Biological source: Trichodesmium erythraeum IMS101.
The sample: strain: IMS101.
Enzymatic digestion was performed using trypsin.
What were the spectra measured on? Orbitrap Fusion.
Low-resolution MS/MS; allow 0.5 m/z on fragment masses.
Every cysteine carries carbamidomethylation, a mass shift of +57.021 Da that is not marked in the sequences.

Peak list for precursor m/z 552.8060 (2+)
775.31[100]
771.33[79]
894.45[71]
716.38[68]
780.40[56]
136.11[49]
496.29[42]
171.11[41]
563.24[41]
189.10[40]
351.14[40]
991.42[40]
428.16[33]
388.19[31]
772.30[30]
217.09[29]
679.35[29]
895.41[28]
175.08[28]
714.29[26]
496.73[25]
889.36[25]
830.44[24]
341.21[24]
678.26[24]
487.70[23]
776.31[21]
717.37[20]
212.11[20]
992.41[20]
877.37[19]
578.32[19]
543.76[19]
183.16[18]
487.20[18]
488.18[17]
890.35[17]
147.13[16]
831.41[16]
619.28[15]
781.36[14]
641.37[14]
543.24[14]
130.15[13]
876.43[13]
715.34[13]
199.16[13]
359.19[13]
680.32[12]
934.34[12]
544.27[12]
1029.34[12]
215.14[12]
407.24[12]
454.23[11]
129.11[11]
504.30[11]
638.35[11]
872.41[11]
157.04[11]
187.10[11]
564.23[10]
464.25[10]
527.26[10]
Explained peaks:
- y8, 894.45
- y7, 780.40
- y9++, 496.29
- y3, 351.14
- y9, 991.42
- y6, 679.35
- y8 isotope, 895.41
- y9 isotope, 992.41
- y8-NH3, 877.37
- y5, 578.32
- prec-H2O++, 543.76
- a2, 183.16
- y1, 147.13
- y7 isotope, 781.36
- b6, 641.37
- y8-H2O, 876.43
- y6 isotope, 680.32
- y1-H2O, 129.11
- y4, 464.25
- b5, 527.26
Possible peptides:
1) LPNTTNIGFK, probability 0.99
Precursor mass error: -0.1 ppm
Matched intensity: 32%
Cleavages seen: 8 of 9
Stretches of unproven order: G8-F9